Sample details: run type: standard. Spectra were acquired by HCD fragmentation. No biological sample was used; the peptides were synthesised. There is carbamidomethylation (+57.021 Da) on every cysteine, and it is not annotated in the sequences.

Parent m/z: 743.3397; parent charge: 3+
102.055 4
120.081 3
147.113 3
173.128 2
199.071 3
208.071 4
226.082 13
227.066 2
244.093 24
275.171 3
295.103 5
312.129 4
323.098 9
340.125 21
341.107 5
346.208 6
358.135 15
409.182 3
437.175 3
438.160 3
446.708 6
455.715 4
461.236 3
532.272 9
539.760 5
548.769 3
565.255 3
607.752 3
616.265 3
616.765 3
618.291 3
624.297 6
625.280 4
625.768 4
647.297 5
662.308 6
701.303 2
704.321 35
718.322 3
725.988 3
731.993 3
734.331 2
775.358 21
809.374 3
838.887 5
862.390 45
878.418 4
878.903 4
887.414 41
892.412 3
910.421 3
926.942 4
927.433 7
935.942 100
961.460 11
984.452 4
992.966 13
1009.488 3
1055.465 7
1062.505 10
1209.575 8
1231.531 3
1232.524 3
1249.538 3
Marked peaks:
147.113: y1+
275.171: y2+
346.208: y3+
461.236: y4+
532.272: y5+
647.297: y6+
704.321: y7+
775.358: y8+
862.390: y9+
961.460: y10+
1062.505: y11+
1209.575: y12+
838.887: y16++
887.414: y17++
935.942: y18++
624.297: y18+++
992.966: y19++
662.308: y19+++
244.093: b2+
358.135: b3+
878.903: y17-NH3++
926.942: y18-H2O++
927.433: y18-NH3++
984.452: y19-NH3++
226.082: b2-H2O+
227.066: b2-NH3+
340.125: b3-H2O+
341.107: b3-NH3+
437.175: b4-H2O+
438.160: b4-NH3+
1249.538: b11-H2O+
625.280: b11-H2O++
625.768: b11-NH3++
718.322: b13-H2O++
102.055: a1+
565.255: internal-PGCHI
120.081: immonium F
Leading candidate: ENNPPGCHIFTVSAGDADAQK - 99%
Formula: C93H142N28O34S | Mass error: +0.4 ppm | Matched intensity: 82% | Order not fixed by the main ion series: E1-N2, G6-I9